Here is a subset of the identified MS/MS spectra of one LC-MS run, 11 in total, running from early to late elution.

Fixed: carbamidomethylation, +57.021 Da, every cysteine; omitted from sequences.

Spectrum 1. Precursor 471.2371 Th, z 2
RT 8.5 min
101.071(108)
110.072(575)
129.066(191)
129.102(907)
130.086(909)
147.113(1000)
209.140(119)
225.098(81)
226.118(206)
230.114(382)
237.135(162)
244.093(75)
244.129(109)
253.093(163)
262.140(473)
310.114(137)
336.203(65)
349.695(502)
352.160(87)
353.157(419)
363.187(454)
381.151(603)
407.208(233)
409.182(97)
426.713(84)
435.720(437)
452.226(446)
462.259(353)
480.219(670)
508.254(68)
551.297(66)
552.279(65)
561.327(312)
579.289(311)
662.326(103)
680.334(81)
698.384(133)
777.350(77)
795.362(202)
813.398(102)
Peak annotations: a2 at 101.071; immonium H at 110.072; b2 at 129.066; y1-18 at 129.102; y1-17 at 130.086; y1 at 147.113; int HV-28 at 209.140; int DH-28 at 225.098; int HV at 237.135; b3 at 244.093; y2-18 at 244.129; int DH at 253.093; y2 at 262.140; int GDH at 310.114; int HVV at 336.203; y6^2 at 349.695; int DHV at 352.160; a4 at 353.157; y3 at 363.187; b4 at 381.151; y7^2 at 407.208; int GDHV at 409.182; y8-18^2 at 426.713; y8^2 at 435.720; a5 at 452.226; y4 at 462.259; b5 at 480.219; a6 at 551.297; y5 at 561.327; b6 at 579.289; b7-18 at 662.326; b7 at 680.334; y6 at 698.384; b8-18 at 777.350; b8 at 795.362
Match: AGDHVVTDK (confident, 99%)
Precursor mass error: -1.9 ppm
Intensity explained: 93%
Observed mass: 940.460 Da

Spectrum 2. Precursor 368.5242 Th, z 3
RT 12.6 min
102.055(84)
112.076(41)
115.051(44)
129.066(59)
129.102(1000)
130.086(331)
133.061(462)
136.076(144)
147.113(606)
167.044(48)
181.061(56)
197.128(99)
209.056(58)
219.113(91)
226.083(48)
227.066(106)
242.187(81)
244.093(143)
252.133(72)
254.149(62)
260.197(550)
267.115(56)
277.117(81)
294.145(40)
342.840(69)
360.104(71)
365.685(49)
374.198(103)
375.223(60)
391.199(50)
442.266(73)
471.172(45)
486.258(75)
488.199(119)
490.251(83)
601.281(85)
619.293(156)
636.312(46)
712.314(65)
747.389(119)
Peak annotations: immonium E at 102.055; y1-18 at 129.102; y1-17 at 130.086; y1 at 147.113; b2-18 at 226.083; b2-17 at 227.066; y2-18 at 242.187; b2 at 244.093; y2 at 260.197; int EDD at 360.104; y6-17^2 at 365.685; y6^2 at 374.198; y3 at 375.223; y8-17^2 at 486.258; int KEDD at 488.199; y4 at 490.251; y5-18 at 601.281; y5 at 619.293; b6-17 at 712.314; y6 at 747.389
Match: DQIKEDDIK (confident, 99%)
Precursor mass error: +0.1 ppm
Intensity explained: 70%
Observed mass: 1102.551 Da

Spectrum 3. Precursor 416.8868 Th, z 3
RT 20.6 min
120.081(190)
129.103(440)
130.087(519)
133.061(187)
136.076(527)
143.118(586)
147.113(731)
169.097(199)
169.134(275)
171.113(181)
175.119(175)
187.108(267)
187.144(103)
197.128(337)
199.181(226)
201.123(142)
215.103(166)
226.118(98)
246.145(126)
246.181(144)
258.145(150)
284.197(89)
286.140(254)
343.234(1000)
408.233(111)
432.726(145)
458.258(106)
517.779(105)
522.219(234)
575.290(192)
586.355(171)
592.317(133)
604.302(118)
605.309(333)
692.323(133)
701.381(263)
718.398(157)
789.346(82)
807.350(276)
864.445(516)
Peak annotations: y1-18 at 129.103; y1-17 at 130.087; immonium Y at 136.076; int GI-28 at 143.118; y1 at 147.113; int PV-28 at 169.134; int GI at 171.113; a2 at 187.108; int PV at 197.128; b2 at 215.103; y2 at 246.181; int DGI at 286.140; y3 at 343.234; y7^2 at 432.726; y4 at 458.258; y9^2 at 517.779; int YDKD at 522.219; y10^2 at 575.290; y5 at 586.355; y6 at 701.381; y7 at 864.445
Match: VDGIYDKDPVK (confident, 99%)
Precursor mass error: -1.0 ppm
Intensity explained: 70%
Observed mass: 1247.639 Da

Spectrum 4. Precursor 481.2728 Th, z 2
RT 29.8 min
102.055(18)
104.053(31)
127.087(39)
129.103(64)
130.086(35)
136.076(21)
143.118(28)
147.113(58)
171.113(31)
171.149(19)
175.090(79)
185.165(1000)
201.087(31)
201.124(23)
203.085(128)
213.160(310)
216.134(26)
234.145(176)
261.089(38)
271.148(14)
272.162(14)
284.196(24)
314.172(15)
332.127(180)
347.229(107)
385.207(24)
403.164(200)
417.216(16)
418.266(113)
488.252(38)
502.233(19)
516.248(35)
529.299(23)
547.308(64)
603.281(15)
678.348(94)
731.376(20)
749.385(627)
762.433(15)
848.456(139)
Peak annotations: immonium E at 102.055; immonium M at 104.053; y1-18 at 129.103; y1-17 at 130.086; int VA-28 at 143.118; y1 at 147.113; int VA at 171.113; int AM-28 at 175.090; a2 at 185.165; int EA at 201.087; y4-17^2 at 201.124; int AM at 203.085; b2 at 213.160; y2-18 at 216.134; y2 at 234.145; int ME at 261.089; int ALS at 272.162; b3 at 284.196; int EAL at 314.172; int AME at 332.127; y3 at 347.229; int AMEA at 403.164; y4 at 418.266; y5-18 at 529.299; y5 at 547.308; y6 at 678.348; y7-18 at 731.376; y7 at 749.385; y8 at 848.456
Match: IVAMEALSK (confident, 99%)
Precursor mass error: -0.4 ppm
Intensity explained: 94%
Observed mass: 960.531 Da

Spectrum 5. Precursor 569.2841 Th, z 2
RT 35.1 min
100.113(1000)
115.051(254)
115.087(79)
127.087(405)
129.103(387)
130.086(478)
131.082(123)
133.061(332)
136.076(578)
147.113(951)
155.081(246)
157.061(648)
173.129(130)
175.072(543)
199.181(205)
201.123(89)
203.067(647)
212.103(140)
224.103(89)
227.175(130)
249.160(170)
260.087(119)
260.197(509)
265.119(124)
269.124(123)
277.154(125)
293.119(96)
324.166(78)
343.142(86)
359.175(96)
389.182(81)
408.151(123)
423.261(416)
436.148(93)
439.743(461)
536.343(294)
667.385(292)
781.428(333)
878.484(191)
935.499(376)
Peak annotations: int GP-28 at 127.087; y1-18 at 129.103; y1-17 at 130.086; immonium Y at 136.076; y1 at 147.113; int GP at 155.081; a2 at 175.072; b2 at 203.067; int PN at 212.103; int LY-28 at 249.160; b3 at 260.087; y2 at 260.197; int GPN at 269.124; int LY at 277.154; int PNM at 343.142; int NML at 359.175; y3 at 423.261; y7^2 at 439.743; y4 at 536.343; y5 at 667.385; y6 at 781.428; y7 at 878.484; y8 at 935.499
Match: SDGPNMLYLK (confident, 99%)
Precursor mass error: +0.0 ppm
Intensity explained: 68%
Observed mass: 1136.554 Da

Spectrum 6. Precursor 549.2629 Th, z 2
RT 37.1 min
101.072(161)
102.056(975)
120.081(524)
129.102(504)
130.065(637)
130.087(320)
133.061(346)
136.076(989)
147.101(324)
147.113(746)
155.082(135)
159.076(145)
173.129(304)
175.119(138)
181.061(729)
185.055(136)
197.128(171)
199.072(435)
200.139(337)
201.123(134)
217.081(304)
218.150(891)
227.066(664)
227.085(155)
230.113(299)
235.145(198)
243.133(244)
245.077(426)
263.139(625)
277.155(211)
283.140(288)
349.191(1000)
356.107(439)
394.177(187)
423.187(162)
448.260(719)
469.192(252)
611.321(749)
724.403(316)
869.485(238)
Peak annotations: a1 at 102.056; y1-18 at 129.102; y1-17 at 130.087; immonium Y at 136.076; y1 at 147.113; y2-18 at 200.139; y2-17 at 201.123; a2 at 217.081; y2 at 218.150; b2-18 at 227.066; int YV-28 at 235.145; int EL at 243.133; b2 at 245.077; int YV at 263.139; int LY at 277.155; y3 at 349.191; b3-18 at 356.107; int YVM at 394.177; y4 at 448.260; b4-18 at 469.192; y5 at 611.321; y6 at 724.403
Match: EDELYVMAK (confident, 99%)
Precursor mass error: +0.2 ppm
Intensity explained: 68%
Observed mass: 1096.511 Da

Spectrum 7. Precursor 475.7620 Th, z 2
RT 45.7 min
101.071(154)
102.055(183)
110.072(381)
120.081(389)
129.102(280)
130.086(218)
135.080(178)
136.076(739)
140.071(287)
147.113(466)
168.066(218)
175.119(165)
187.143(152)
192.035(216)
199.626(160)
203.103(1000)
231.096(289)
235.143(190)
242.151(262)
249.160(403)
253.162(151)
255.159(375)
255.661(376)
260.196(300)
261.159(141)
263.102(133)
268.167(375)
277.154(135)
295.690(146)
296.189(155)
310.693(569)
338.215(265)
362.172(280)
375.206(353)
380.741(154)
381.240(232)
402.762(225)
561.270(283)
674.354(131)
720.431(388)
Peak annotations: immonium E at 102.055; immonium F at 120.081; y1-18 at 129.102; y1-17 at 130.086; y1 at 147.113; a2 at 203.103; b2 at 231.096; y2 at 260.196; int FDV at 362.172; y6 at 720.431
Match: TEFDVVLK (probable, 90%)
Precursor mass error: -2.7 ppm
Intensity explained: 33%
Observed mass: 949.509 Da

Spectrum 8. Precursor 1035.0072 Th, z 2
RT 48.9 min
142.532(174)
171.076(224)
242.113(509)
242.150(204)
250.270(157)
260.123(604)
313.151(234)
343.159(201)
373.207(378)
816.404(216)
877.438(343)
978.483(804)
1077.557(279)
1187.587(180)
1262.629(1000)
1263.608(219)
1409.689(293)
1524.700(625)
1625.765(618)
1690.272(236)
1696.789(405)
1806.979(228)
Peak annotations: b2-18 at 171.076; b3-18 at 242.113; b3 at 260.123; b4 at 373.207; y8 at 877.438; y9 at 978.483; y10 at 1077.557; y11-18 at 1187.587; y12 at 1262.629; y13 at 1409.689; y14 at 1524.700; y15 at 1625.765; y16 at 1696.789
Match: STALATDFGQVTNETSGTIR (probable, 90%)
Precursor mass error: -3.6 ppm
Intensity explained: 77%
Observed mass: 2068.000 Da

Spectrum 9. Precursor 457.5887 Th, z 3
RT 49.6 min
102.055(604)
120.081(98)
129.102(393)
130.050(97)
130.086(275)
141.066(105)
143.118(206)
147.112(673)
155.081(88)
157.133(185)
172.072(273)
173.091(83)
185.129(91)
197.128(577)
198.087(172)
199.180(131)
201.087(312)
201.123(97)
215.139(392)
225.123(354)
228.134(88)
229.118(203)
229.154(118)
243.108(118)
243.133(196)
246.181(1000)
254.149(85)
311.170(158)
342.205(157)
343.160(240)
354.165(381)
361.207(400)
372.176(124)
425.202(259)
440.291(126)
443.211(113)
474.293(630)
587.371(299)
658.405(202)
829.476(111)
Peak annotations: a1 at 102.055; y1-18 at 129.102; y1-17 at 130.086; y1 at 147.112; int AL-28 at 157.133; int GN at 172.072; int EA-28 at 173.091; int AL at 185.129; int EA at 201.087; int ID-28 at 201.123; a2 at 215.139; b2-18 at 225.123; int AVG at 228.134; int ID at 229.118; y2-17 at 229.154; int GNA at 243.108; b2 at 243.133; y2 at 246.181; b3-18 at 354.165; y3 at 361.207; b3 at 372.176; b4-18 at 425.202; b4 at 443.211; y4 at 474.293; y5 at 587.371; y6 at 658.405; y8 at 829.476
Match: ELEAVGNALIDVK (confident, 99%)
Precursor mass error: -0.7 ppm
Intensity explained: 78%
Observed mass: 1369.744 Da

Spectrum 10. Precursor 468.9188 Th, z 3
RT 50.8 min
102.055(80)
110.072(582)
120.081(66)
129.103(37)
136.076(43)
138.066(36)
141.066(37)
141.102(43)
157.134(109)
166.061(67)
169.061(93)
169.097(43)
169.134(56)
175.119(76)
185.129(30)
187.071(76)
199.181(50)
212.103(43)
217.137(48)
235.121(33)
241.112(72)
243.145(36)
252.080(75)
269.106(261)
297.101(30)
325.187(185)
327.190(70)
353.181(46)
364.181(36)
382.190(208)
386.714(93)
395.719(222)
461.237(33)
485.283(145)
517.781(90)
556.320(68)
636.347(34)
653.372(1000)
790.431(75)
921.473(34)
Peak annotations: a1 at 102.055; immonium H at 110.072; int PA-28 at 141.102; int AI-28 at 157.134; b2-18 at 169.061; int PA at 169.097; y1 at 175.119; int AI at 185.129; b2 at 187.071; int MH-28 at 241.112; y4^2 at 243.145; int MH at 269.106; y6^2 at 327.190; b4-18 at 353.181; int IMH at 382.190; y7^2 at 395.719; y8^2 at 461.237; y4 at 485.283; y9^2 at 517.781; y5 at 556.320; y6-17 at 636.347; y6 at 653.372; y7 at 790.431; y8 at 921.473
Match: EGAIIMHPAPVNR (confident, 99%)
Precursor mass error: +0.2 ppm
Intensity explained: 79%
Observed mass: 1403.735 Da

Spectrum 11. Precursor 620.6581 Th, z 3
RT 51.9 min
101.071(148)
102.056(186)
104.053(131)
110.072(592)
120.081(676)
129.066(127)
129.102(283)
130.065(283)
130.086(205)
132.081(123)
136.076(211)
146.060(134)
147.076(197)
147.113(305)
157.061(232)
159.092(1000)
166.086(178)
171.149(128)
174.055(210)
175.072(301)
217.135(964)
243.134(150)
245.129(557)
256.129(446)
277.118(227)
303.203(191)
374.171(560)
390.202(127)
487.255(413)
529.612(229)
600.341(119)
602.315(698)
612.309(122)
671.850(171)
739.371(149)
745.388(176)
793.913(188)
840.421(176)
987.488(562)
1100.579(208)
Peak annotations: immonium E at 102.056; immonium H at 110.072; immonium F at 120.081; y1-18 at 129.102; y1-17 at 130.086; a2 at 147.076; y1 at 147.113; b2-18 at 157.061; b2 at 175.072; int PF-28 at 217.135; int EL at 243.134; int PF at 245.129; b3-18 at 256.129; int FE at 277.118; y3 at 303.203; int PFE at 374.171; int FEL at 390.202; y5-18 at 487.255; y14^3 at 529.612; int PFELI at 600.341; y6 at 602.315; y12^2 at 671.850; y7 at 739.371; y13^2 at 745.388; y14^2 at 793.913; y8 at 840.421; y9 at 987.488; y10 at 1100.579
Match: SSVPFELIFTHPSDGVK (confident, 99%)
Precursor mass error: +3.2 ppm
Intensity explained: 77%
Observed mass: 1858.952 Da

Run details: The peptides come from proteins digested with trypsin. MS2 spectra: HCD, acquired on Q Exactive HF.